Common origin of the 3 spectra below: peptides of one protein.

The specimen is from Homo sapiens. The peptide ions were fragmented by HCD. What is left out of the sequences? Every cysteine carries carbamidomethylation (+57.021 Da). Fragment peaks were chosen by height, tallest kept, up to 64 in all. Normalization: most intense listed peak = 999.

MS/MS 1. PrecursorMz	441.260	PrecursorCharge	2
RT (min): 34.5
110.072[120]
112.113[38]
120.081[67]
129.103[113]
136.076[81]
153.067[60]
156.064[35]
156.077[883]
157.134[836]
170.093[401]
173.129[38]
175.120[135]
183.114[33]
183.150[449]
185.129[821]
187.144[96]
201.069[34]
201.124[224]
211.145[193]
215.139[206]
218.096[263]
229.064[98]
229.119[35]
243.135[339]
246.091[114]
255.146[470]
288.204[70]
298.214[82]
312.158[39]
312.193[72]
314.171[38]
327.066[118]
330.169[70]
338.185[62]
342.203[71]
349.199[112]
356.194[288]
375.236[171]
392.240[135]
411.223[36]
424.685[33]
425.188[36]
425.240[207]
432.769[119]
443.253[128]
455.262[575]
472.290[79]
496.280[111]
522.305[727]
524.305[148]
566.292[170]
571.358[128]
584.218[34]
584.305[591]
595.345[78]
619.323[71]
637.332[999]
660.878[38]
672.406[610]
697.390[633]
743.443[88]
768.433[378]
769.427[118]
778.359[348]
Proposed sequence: LALEVTVH - almost certain
Marked peaks:
110.072[120] <immonium H>
112.113[38] <unassigned>
120.081[67] <unassigned>
129.103[113] <unassigned>
136.076[81] <unassigned>
153.067[60] <unassigned>
156.064[35] <unassigned>
156.077[883] <y1>
157.134[836] <a2>
170.093[401] <unassigned>
173.129[38] <VT-CO internal>
175.120[135] <unassigned>
183.114[33] <VT-H2O internal>
183.150[449] <unassigned>
185.129[821] <b2>
187.144[96] <unassigned>
201.069[34] <unassigned>
201.124[224] <VT internal>
211.145[193] <unassigned>
215.139[206] <LE-CO internal>
218.096[263] <unassigned>
229.064[98] <unassigned>
229.119[35] <EV internal>
243.135[339] <LE internal>
246.091[114] <unassigned>
255.146[470] <y2>
288.204[70] <unassigned>
298.214[82] <b3>
312.158[39] <EVT-H2O internal>
312.193[72] <unassigned>
314.171[38] <ALE internal>
327.066[118] <unassigned>
330.169[70] <EVT internal>
338.185[62] <y3-H2O>
342.203[71] <LEV internal>
349.199[112] <y6(2+)>
356.194[288] <y3>
375.236[171] <unassigned>
392.240[135] <unassigned>
411.223[36] <unassigned>
424.685[33] <unassigned>
425.188[36] <unassigned>
425.240[207] <unassigned>
432.769[119] <unassigned>
443.253[128] <LEVT internal>
455.262[575] <y4>
472.290[79] <unassigned>
496.280[111] <unassigned>
522.305[727] <unassigned>
524.305[148] <unassigned>
566.292[170] <y5-H2O>
571.358[128] <unassigned>
584.218[34] <unassigned>
584.305[591] <y5>
595.345[78] <unassigned>
619.323[71] <unassigned>
637.332[999] <unassigned>
660.878[38] <unassigned>
672.406[610] <unassigned>
697.390[633] <y6>
743.443[88] <unassigned>
768.433[378] <y7>
769.427[118] <unassigned>
778.359[348] <unassigned>

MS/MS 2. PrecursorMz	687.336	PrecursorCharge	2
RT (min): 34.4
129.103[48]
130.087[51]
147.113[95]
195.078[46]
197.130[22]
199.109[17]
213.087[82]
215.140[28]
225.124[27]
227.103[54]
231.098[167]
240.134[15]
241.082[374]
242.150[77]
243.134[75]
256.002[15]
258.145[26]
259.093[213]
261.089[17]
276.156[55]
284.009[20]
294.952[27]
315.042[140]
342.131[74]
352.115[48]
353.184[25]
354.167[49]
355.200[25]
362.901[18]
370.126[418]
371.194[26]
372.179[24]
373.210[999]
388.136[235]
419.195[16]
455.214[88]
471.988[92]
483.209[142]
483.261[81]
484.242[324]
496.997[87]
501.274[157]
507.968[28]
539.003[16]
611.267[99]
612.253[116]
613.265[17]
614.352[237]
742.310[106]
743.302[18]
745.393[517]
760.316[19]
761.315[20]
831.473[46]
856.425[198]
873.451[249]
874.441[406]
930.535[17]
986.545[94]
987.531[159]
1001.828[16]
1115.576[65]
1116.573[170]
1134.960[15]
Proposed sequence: EEELQMIQPEK - almost certain
Marked peaks:
129.103[48] <y1-H2O>
130.087[51] <y1-NH3>
147.113[95] <y1>
195.078[46] <unassigned>
197.130[22] <unassigned>
199.109[17] <PE-CO internal>
213.087[82] <unassigned>
215.140[28] <EL-CO internal>
225.124[27] <EL-H2O internal>
227.103[54] <PE internal>
231.098[167] <a2>
240.134[15] <unassigned>
241.082[374] <b2-H2O>
242.150[77] <LQ internal>
243.134[75] <EL internal>
256.002[15] <unassigned>
258.145[26] <y2-H2O>
259.093[213] <b2>
261.089[17] <unassigned>
276.156[55] <y2>
284.009[20] <unassigned>
294.952[27] <unassigned>
315.042[140] <unassigned>
342.131[74] <unassigned>
352.115[48] <unassigned>
353.184[25] <ELQ-H2O internal>
354.167[49] <EEL-H2O internal>
355.200[25] <y3-H2O>
362.901[18] <unassigned>
370.126[418] <b3-H2O>
371.194[26] <ELQ internal>
372.179[24] <EEL internal>
373.210[999] <y3>
388.136[235] <b3>
419.195[16] <unassigned>
455.214[88] <unassigned>
471.988[92] <unassigned>
483.209[142] <b4-H2O>
483.261[81] <y4-H2O>
484.242[324] <y4-NH3>
496.997[87] <unassigned>
501.274[157] <y4>
507.968[28] <unassigned>
539.003[16] <unassigned>
611.267[99] <b5-H2O>
612.253[116] <b5-NH3>
613.265[17] <unassigned>
614.352[237] <y5>
742.310[106] <b6-H2O>
743.302[18] <b6-NH3>
745.393[517] <y6>
760.316[19] <b6>
761.315[20] <unassigned>
831.473[46] <unassigned>
856.425[198] <y7-NH3>
873.451[249] <y7>
874.441[406] <unassigned>
930.535[17] <unassigned>
986.545[94] <y8>
987.531[159] <unassigned>
1001.828[16] <unassigned>
1115.576[65] <y9>
1116.573[170] <unassigned>
1134.960[15] <unassigned>

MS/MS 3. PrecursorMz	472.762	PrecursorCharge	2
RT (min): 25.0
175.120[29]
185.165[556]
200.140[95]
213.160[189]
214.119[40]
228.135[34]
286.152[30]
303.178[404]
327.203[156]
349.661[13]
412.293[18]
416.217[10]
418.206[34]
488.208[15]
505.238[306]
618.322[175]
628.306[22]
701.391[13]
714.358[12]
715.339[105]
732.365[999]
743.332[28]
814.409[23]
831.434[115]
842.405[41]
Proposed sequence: LVNISDQR - almost certain
Marked peaks:
175.120[29] <y1>
185.165[556] <a2>
200.140[95] <NI-CO internal>
213.160[189] <b2>
214.119[40] <VN internal>
228.135[34] <NI internal>
286.152[30] <y2-NH3>
303.178[404] <y2>
327.203[156] <b3>
349.661[13] <unassigned>
412.293[18] <unassigned>
416.217[10] <y7(2+)>
418.206[34] <y3>
488.208[15] <y4-NH3>
505.238[306] <y4>
618.322[175] <y5>
628.306[22] <unassigned>
701.391[13] <unassigned>
714.358[12] <y6-H2O>
715.339[105] <y6-NH3>
732.365[999] <y6>
743.332[28] <unassigned>
814.409[23] <y7-NH3>
831.434[115] <y7>
842.405[41] <unassigned>

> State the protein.
Signal-regulatory protein gamma (SIRPG, Q9P1W8).

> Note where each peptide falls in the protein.
EEELQMIQPEK (29-39), LVNISDQR (315-322), LALEVTVH (343-350).

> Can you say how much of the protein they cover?
The coverage comes to 27 of 387 residues, or 7%.